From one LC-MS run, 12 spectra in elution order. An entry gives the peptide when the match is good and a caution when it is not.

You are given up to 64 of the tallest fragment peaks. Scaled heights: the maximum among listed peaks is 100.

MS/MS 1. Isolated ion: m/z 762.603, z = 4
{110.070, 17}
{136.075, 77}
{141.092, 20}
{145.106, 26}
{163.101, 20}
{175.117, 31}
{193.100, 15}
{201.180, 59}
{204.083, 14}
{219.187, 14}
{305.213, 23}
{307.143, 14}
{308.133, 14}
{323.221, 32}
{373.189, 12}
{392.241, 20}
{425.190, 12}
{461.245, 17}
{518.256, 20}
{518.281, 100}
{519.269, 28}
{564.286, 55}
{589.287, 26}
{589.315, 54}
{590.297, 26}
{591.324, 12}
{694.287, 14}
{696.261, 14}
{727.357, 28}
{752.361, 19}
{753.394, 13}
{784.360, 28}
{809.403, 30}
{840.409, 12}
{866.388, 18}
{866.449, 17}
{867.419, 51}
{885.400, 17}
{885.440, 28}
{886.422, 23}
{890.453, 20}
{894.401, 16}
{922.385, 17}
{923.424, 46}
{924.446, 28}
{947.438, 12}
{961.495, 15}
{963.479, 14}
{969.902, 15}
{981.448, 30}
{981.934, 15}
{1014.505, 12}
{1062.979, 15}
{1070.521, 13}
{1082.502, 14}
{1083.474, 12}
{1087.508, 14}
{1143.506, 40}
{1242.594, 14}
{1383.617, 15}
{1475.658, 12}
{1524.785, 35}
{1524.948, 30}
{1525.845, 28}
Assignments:
175.117: y1+
461.245: y4+
589.315: y6+
752.361: y7+
809.403: y8+
923.424: y10+
1143.506: y12+
1242.594: y13+
392.241: b1+
564.286: b3+
727.357: b4+
885.440: b6+
981.448: b18++
1062.979: b19++
373.189: y3-NH3+
425.190: y9-NH3++
867.419: b6-H2O+
894.401: b16-H2O++
1082.502: b20-H2O++
110.070: H immonium
136.075: Y immonium
305.213: intact tag
Possible identities:
  [iTRAQ8plex]-SGN[Deamidated]YGTPQGN[Deamidated]GSHGGQVGYGGGYAGAQSR: more likely than not
Observed mass: 3046.383 Da

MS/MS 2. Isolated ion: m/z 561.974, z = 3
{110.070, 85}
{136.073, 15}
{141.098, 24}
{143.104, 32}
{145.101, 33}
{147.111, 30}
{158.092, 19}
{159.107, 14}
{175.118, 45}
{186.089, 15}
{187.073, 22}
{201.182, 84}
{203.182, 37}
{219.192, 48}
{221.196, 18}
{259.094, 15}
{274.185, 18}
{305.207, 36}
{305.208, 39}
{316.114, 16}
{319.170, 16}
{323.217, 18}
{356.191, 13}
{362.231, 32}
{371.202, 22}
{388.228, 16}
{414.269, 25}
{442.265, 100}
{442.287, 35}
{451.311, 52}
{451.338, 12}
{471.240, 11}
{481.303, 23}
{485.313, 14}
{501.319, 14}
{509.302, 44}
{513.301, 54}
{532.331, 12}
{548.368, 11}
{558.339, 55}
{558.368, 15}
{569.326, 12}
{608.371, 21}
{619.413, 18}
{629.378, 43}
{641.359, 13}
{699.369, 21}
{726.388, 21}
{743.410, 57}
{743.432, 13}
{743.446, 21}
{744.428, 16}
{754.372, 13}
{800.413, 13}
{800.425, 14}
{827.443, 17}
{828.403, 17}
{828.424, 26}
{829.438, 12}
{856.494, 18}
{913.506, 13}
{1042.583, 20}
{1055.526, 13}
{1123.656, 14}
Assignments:
175.118: y1+
274.185: y2+
388.228: y3+
501.319: y4+
558.339: y5+
629.378: y6+
743.410: y7+
856.494: y8+
1042.583: y10+
442.265: b1+
513.301: b2+
699.369: b4+
828.424: b5+
1055.526: b7+
158.092: y1-NH3+
371.202: y3-NH3+
726.388: y7-NH3+
414.269: a1+
485.313: a2+
800.413: a5+
316.114: int(Q[Deamidated]GE)
356.191: int(INAG)
110.070: H immonium
305.208: intact tag
Possible identities:
  [iTRAQ8plex]-HAQ[Deamidated]GEINAGINVR: highly likely
Formula: C64[13C]7H118N23[15N]O23
Bond coverage: 12 of 12
Observed mass: 1682.900 Da

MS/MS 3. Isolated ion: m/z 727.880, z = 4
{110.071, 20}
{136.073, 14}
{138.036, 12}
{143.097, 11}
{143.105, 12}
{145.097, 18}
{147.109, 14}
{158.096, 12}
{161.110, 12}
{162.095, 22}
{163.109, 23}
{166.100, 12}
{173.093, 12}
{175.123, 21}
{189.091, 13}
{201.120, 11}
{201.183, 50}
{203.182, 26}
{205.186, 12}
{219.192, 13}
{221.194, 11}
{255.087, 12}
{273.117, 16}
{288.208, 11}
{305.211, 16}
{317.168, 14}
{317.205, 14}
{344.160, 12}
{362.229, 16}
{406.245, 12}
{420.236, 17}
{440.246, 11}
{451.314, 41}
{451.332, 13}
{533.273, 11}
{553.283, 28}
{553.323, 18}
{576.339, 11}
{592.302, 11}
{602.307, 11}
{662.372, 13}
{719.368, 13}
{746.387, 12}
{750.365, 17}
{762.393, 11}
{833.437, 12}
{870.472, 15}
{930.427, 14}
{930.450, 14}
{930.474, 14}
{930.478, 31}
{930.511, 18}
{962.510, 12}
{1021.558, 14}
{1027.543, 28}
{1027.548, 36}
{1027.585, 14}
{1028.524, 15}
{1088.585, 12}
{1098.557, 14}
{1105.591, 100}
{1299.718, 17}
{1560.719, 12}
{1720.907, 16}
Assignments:
746.387: y6+
833.437: y7+
930.478: y8+
1027.543: y9+
1098.557: y10+
1105.591: b7+
1299.718: b9+
1088.585: b7-NH3+
1720.907: b14-H2O+
273.117: int(SAN)
136.073: Y immonium
305.211: intact tag
Possible identities:
  [iTRAQ8plex]-TPYDRPAPPPPSASAAPPSANWLSR picked at isotope +1: highly likely
Formula: C124[13C]7H199N36[15N]O38
Bond coverage: 7 of 24
Protein match: Protein KAKU4 (Ahy_B08g089639, A0A444XYE4)
Observed mass: 2907.491 Da (M+1 peak)

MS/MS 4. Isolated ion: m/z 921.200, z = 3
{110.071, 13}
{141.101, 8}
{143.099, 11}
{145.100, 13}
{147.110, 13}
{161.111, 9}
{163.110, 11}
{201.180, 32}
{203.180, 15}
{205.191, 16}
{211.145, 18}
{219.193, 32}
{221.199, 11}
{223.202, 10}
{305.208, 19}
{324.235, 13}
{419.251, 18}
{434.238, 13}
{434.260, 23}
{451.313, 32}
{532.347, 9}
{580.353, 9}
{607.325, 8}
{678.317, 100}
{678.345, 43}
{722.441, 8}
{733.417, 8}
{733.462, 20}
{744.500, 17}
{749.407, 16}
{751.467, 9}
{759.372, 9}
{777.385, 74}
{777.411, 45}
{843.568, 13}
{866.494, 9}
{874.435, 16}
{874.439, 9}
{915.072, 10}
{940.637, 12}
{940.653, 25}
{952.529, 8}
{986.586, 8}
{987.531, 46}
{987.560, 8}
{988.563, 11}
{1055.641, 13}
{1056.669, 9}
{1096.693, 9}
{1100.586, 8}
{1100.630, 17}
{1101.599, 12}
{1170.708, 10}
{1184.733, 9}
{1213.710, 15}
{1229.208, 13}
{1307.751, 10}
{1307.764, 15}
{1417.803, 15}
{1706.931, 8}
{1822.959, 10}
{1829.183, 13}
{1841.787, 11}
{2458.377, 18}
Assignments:
451.313: y1+
940.637: y3+
1170.708: y5+
1307.751: y6+
434.260: b1+
678.317: b3+
777.385: b4+
874.439: b5+
987.531: b6+
1100.630: b7+
1213.710: b8+
1706.931: b12+
1417.803: y7-H2O+
759.372: b4-H2O+
110.071: H immonium
Possible identities:
  [iTRAQ8plex]-EEDVPLIIIQHN[Deamidated]DGK[iTRAQ8plex]K[iTRAQ8plex]: highly likely
Formula: C102[13C]21H205N30[15N]3O37
Bond coverage: 12 of 15
Protein match: Protein disulfide-isomerase (Ahy_A07g033739, A0A445C9Y8)
Observed mass: 2760.578 Da

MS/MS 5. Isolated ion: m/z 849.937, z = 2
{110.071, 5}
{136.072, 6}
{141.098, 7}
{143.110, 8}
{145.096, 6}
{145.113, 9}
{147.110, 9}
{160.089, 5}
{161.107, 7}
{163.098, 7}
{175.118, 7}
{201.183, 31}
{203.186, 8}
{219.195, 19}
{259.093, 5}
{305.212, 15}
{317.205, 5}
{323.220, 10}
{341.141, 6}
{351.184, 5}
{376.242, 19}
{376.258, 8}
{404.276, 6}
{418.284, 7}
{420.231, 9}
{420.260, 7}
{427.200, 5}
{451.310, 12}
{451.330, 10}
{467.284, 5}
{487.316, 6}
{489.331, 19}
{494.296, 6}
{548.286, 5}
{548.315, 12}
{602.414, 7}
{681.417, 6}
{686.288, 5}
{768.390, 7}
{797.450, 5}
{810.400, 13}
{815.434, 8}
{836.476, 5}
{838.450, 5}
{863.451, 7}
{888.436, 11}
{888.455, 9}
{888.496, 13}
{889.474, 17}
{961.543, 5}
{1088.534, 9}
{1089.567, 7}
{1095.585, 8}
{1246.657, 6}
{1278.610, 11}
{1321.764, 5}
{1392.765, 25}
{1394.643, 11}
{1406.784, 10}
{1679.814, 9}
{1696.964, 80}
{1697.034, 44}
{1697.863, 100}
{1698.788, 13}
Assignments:
175.118: y1+
548.315: y4+
888.455: y7+
1278.610: y10+
420.231: b1+
810.400: b4+
305.212: intact tag
Possible identities:
  [iTRAQ8plex]-DQFDPENPLYR picked at isotope +1: less likely
Observed mass: 1697.859 Da (M+1 peak)

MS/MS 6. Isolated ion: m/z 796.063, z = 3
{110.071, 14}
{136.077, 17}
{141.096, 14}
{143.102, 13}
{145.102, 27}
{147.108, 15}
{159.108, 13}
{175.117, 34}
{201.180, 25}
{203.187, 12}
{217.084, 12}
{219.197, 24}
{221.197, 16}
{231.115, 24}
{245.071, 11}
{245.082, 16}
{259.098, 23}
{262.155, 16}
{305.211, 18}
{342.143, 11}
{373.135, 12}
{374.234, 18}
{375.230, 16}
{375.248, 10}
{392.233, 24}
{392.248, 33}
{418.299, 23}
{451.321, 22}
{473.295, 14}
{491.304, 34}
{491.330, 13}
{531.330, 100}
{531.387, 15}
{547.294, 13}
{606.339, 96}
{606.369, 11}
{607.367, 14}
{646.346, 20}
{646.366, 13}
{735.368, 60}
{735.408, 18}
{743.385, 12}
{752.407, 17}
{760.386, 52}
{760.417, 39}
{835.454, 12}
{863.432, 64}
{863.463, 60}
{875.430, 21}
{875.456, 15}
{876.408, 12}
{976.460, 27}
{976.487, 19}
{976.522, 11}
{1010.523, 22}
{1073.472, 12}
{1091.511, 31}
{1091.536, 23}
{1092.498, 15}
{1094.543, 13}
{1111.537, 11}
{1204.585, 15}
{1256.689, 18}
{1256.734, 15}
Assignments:
175.117: y1+
262.155: y2+
375.230: y3+
531.330: y5+
646.346: y6+
760.386: y7+
875.430: y8+
976.460: y9+
1091.511: y10+
1204.585: y11+
392.248: b1+
491.304: b2+
606.339: b3+
735.368: b4+
863.432: b5+
1010.523: b6+
1111.537: b7+
1073.472: y10-H2O+
473.295: b2-H2O+
1094.543: b7-NH3+
373.135: int(DEQ)
305.211: intact tag
Possible identities:
  [iTRAQ8plex]-SVDEQFTALDTN[Deamidated]NDGVLSR: highly likely
Formula: C93[13C]7H160N27[15N]O39
Bond coverage: 17 of 18
Observed mass: 2385.167 Da

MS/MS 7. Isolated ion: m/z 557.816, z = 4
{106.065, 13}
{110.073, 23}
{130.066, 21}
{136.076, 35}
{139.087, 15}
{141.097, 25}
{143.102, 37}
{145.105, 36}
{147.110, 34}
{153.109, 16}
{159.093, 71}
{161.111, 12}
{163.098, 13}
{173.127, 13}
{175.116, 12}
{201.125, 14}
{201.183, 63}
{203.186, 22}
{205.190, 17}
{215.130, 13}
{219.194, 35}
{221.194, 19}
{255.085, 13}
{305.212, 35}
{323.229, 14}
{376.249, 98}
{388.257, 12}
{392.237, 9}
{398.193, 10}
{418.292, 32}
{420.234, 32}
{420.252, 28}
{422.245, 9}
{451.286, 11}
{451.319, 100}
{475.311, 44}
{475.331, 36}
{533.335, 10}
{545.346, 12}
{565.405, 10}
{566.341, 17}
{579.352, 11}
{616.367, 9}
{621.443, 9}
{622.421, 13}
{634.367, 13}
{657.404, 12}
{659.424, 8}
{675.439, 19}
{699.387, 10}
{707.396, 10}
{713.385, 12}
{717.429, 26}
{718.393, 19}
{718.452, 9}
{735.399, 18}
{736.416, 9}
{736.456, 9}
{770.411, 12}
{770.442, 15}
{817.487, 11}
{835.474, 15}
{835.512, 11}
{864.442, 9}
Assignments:
451.319: y1+
566.341: y2+
770.442: y4+
376.249: b1+
475.311: b2+
675.439: b4+
159.093: W immonium
305.212: intact tag
Possible identities:
  [iTRAQ8plex]-AVISLQSNPGWGFDK[iTRAQ8plex] picked at isotope +1: about even
Observed mass: 2227.235 Da (M+1 peak)

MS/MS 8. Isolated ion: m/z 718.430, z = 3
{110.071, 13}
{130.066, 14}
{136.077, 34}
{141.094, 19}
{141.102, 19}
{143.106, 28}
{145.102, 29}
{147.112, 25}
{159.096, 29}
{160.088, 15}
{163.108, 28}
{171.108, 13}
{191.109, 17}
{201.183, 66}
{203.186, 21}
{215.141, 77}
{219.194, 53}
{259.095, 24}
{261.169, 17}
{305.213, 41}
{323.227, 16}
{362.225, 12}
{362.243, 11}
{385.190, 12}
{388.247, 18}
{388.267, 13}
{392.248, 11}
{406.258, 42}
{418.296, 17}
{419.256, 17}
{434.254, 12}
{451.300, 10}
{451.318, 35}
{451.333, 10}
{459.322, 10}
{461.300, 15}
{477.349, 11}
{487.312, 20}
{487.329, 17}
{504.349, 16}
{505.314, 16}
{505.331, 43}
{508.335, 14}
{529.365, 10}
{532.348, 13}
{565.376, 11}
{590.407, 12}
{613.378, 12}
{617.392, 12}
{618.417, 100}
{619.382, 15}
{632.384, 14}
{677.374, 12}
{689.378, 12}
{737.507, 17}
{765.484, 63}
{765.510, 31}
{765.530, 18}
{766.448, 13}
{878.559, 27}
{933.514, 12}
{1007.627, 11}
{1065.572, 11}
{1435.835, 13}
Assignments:
215.141: y2+
406.258: b1+
505.331: b2+
618.417: b3+
765.484: b4+
878.559: b5+
487.312: b2-H2O+
590.407: a3+
305.213: intact tag
Possible identities:
  [iTRAQ8plex]-TVLFLQNDGTLK[iTRAQ8plex]PV: more likely than not
Observed mass: 2152.268 Da

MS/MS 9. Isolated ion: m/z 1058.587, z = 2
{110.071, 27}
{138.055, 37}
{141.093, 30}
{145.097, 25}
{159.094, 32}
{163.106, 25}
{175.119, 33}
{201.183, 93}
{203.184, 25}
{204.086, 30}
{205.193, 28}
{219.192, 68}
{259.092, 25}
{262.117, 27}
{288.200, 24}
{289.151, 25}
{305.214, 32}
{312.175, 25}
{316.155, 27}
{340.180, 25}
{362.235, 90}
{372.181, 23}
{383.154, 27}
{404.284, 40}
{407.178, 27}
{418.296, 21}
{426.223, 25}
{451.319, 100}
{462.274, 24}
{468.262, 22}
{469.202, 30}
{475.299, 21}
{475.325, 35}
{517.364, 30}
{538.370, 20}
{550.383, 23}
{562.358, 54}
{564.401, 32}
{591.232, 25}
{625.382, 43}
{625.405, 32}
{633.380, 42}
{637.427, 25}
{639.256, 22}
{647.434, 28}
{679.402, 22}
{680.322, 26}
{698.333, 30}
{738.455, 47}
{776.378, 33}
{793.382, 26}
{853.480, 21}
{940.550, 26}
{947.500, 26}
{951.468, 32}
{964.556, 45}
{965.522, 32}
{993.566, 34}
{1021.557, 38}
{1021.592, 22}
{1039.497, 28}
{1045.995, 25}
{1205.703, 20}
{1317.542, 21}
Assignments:
451.319: y1+
564.401: y2+
362.235: b1+
475.325: b2+
562.358: b3+
633.380: b4+
159.094: W immonium
305.214: intact tag
Possible identities:
  [iTRAQ8plex]-GISAWNFNLEDLK[iTRAQ8plex] picked at isotope +1: more likely than not
  [iTRAQ8plex]-GISAWNFN[Deamidated]LEDLK[iTRAQ8plex]: less likely
  [iTRAQ8plex]-GISAWN[Deamidated]FNLEDLK[iTRAQ8plex]: less likely
A deamidated peptide is hard to tell from a heavier isotope of the unmodified one.
Observed mass: 2115.159 Da (M+1 peak)

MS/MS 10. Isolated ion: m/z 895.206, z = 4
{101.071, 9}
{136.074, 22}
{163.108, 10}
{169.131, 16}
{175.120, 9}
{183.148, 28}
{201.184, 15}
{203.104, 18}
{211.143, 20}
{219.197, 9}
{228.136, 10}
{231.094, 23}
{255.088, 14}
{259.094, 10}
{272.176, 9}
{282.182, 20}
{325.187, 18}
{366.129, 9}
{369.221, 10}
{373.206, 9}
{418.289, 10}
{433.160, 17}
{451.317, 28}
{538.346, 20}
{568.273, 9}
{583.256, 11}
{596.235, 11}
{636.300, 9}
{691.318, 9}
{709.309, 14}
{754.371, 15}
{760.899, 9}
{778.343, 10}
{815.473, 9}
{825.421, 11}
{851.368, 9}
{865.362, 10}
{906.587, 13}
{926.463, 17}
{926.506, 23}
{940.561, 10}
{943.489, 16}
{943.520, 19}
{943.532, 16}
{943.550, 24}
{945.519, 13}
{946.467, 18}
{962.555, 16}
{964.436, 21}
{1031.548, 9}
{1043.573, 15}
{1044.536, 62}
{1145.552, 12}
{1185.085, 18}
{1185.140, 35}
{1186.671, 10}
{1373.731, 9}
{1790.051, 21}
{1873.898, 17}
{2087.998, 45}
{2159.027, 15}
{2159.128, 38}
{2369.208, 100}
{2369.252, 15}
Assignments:
175.120: y1+
272.176: y2+
943.520: y8+
1373.731: y12+
760.899: y13++
825.421: y14++
946.467: y17++
1044.536: y19++
2159.128: y20+
2369.208: y22+
1185.140: y22++
231.094: b2+
433.160: b4+
596.235: b5+
709.309: b6+
926.506: y8-NH3+
1873.898: y17-H2O+
778.343: b7-H2O+
865.362: b8-H2O+
964.436: b9-H2O+
203.104: a2+
228.136: int(VQ)
282.182: int(PLA)
325.187: int(VQP)
568.273: int(PVQGGE)
101.071: Q immonium
136.074: Y immonium
Possible identities:
  TESDYLSSVVQPLAPVQGGEFSTLEPPSFSRPR: highly likely
Formula: C159H245N41O53
Bond coverage: 14 of 32
Observed mass: 3576.795 Da

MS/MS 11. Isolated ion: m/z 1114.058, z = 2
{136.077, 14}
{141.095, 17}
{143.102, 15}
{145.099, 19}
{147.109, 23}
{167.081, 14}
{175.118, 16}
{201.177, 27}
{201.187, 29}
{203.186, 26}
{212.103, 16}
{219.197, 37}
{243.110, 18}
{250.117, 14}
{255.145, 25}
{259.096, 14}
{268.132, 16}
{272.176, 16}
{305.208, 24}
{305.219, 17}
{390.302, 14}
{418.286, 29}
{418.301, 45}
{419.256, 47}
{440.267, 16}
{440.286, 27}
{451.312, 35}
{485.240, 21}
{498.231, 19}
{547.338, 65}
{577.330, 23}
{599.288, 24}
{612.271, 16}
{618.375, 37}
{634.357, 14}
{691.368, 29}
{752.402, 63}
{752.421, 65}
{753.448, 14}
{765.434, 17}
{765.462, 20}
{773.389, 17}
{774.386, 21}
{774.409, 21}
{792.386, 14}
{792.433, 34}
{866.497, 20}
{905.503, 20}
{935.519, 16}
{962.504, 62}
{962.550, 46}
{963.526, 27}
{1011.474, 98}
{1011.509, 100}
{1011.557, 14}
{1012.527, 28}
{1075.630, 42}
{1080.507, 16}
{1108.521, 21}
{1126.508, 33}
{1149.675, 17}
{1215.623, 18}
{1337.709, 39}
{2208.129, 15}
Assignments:
175.118: y1+
272.176: y2+
752.402: y6+
1011.474: y9+
1126.508: y10+
418.301: b1+
547.338: b2+
618.375: b3+
765.434: b4+
866.497: b5+
1215.623: b8+
255.145: y2-NH3+
1108.521: y10-H2O+
935.519: b6-H2O+
390.302: a1+
136.077: Y immonium
Possible identities:
  [iTRAQ8plex]-LEAFTSFN[Deamidated]GSDFYGLPR picked at isotope +1: highly likely
Formula: C96[13C]7H148N23[15N]O31
Bond coverage: 10 of 16
Observed mass: 2226.101 Da (M+1 peak)

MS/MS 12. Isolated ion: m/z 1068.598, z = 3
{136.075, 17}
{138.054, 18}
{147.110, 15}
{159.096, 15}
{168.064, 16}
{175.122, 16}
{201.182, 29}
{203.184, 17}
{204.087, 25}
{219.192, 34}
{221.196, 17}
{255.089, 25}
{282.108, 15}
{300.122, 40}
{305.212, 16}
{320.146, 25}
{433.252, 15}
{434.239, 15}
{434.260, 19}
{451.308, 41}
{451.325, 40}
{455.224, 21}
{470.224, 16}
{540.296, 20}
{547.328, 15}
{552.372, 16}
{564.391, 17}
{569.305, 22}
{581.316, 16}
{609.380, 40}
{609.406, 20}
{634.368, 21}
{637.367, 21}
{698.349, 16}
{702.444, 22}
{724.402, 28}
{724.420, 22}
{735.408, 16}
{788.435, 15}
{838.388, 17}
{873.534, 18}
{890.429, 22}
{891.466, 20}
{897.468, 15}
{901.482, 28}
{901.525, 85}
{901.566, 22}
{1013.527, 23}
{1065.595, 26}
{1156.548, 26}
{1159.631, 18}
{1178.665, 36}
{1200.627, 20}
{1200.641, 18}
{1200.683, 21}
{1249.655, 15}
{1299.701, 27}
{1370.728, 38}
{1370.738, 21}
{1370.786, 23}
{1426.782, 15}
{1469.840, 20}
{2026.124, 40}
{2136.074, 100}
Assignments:
451.325: y1+
552.372: y2+
609.380: y3+
724.420: y4+
1065.595: y7+
1178.665: y8+
434.260: b1+
634.368: b3+
788.435: b5+
901.525: b6+
1200.641: b9+
1299.701: b10+
1370.738: b11+
1469.840: b12+
2026.124: b17+
581.316: y8-NH3++
873.534: a6+
470.224: int(PSDVA)
305.212: intact tag
Possible identities:
  [iTRAQ8plex]-ELSGPLPSDVAVELTNVLNNLN[Deamidated]GTK[iTRAQ8plex]: almost certain
Formula: C126[13C]14H235N35[15N]2O47
Bond coverage: 14 of 24
Observed mass: 3202.772 Da

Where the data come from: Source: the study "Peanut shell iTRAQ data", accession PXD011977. Source organism: Arachis hypogaea. Sample conditions: run type: fraction series; material: shell; extract: high-pH reversed-phase peptide fraction; itraq channels: mixed treatment conditions. The digestion used trypsin. Spectrometer: TripleTOF 5600.